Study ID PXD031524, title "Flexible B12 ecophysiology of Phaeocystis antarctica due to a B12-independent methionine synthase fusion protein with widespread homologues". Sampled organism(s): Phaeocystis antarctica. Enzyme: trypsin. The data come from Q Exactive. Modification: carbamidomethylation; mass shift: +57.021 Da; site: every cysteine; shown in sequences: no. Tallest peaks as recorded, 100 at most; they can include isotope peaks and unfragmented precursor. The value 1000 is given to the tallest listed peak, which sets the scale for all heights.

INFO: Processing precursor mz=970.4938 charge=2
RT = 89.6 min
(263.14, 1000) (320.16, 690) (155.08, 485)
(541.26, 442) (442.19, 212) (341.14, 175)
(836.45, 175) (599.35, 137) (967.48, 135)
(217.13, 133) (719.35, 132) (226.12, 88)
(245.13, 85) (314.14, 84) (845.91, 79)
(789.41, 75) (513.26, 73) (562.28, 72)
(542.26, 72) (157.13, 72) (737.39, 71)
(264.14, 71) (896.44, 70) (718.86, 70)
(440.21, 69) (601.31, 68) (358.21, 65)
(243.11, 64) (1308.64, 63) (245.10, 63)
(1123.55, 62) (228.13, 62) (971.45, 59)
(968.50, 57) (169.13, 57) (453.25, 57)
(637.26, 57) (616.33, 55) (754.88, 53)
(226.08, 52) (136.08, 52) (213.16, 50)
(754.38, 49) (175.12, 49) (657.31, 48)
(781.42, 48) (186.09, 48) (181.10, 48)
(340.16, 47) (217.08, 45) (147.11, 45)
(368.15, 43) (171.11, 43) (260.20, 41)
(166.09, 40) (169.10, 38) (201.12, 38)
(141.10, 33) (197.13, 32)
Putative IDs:
  TPDQVPVVSEAANQAIGPF, almost certain, 99%
PTMs: none | Elemental formula: C86H134N22O29 | Calculated monoisotopic mass: 1938.9687 Da | Intensity explained: 65% | Backbone bonds with an ion: 9 of 18 | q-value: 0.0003 | Organism: Phaeocystis antarctica | Observed mass: 1938.973 Da | Residues the ladder does not order: T1-Q4, P6-V7, S9-A11, A12-N13, Q14-I16
Explained peaks: y2 = 263.14, y3 = 320.16, internal-GP = 155.08, b5 = 541.26, b4 = 442.19, internal-PDQ = 341.14, b8 = 836.45, y2-18 = 245.13, internal-ANQ = 314.14, a5 = 513.26, b7 = 737.39, y2 M+1 = 264.14, internal-PDQV = 440.21, internal-NQ = 243.11, b13 = 1308.64, b11 = 1123.55, internal-QV = 228.13, internal-VP-28 = 169.13, internal-AN = 186.09, b2-18 = 181.10, internal-SE = 217.08, a2 = 171.11, y1 = 166.09, internal-VP = 197.13